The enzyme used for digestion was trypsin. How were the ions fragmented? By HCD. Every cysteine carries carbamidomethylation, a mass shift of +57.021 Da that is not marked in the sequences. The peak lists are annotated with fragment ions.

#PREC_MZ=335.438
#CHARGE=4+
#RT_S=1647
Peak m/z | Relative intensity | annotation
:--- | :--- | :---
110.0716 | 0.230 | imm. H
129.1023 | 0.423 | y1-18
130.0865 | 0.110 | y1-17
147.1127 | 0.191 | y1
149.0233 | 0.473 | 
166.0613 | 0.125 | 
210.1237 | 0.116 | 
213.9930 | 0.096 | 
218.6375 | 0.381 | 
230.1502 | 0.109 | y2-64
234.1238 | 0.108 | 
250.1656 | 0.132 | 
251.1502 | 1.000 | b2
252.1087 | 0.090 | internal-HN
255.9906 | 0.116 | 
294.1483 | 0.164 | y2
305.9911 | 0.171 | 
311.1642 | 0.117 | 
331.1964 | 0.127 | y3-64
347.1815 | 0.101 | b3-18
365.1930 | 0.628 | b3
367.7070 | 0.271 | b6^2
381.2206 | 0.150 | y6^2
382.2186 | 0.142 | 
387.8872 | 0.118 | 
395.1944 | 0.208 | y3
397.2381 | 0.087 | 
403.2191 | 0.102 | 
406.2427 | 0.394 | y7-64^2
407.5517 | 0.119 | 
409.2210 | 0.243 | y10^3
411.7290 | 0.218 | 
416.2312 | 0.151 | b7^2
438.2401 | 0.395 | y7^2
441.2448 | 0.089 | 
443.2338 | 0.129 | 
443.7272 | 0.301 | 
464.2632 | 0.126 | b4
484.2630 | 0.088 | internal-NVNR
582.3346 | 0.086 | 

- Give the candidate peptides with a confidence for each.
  {"LHNVNRPLTM(+15.99)K": 0.99}

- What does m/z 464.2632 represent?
  Peak at m/z 464.2632, assigned b4: the first 4 residues (LHNV), charge 1+.

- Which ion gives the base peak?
  mz=251.1502; ion=b2; description=the first 2 residues (LH), charge 1+

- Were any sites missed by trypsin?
  Zero.

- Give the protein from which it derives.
  Endothelial transcription factor GATA-2 (GATA2, P23769), residues 379 to 389.